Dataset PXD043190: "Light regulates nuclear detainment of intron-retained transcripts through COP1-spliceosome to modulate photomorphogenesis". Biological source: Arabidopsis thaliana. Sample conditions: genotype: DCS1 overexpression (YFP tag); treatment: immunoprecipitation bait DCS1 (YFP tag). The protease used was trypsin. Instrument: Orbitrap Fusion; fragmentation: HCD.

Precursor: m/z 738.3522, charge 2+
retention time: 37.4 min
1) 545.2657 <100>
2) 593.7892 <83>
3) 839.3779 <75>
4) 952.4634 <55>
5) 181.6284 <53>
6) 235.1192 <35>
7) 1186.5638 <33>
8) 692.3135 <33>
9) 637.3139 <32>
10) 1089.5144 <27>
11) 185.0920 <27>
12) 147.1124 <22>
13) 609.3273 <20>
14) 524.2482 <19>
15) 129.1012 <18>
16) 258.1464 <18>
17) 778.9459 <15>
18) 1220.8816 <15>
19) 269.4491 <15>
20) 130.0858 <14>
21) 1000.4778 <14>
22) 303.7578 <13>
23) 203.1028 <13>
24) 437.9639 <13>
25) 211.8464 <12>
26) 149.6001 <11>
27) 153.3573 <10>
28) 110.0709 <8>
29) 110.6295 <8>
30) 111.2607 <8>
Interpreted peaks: [(110.0709, "H immonium"), (129.1012, "y1-H2O"), (130.0858, "y1-NH3"), (147.1124, "y1"), (185.0920, "b2-H2O"), (203.1028, "b2"), (235.1192, "internal-PH"), (258.1464, "y2-H2O"), (524.2482, "b5"), (545.2657, "y9++"), (593.7892, "y10++"), (637.3139, "y11++"), (692.3135, "y6"), (839.3779, "y7"), (952.4634, "y8"), (1000.4778, "b9"), (1089.5144, "y9"), (1186.5638, "y10")]
Proposed peptide: TTSPHLFSEEAEK - near certain, 99%
Modifications: none; Elemental formula: C64H98N16O24; Intensity explained: 76%; Backbone bonds with an ion: 8 of 12; Neutral mass: 1474.690 Da; Specificity: one end was not made by the enzyme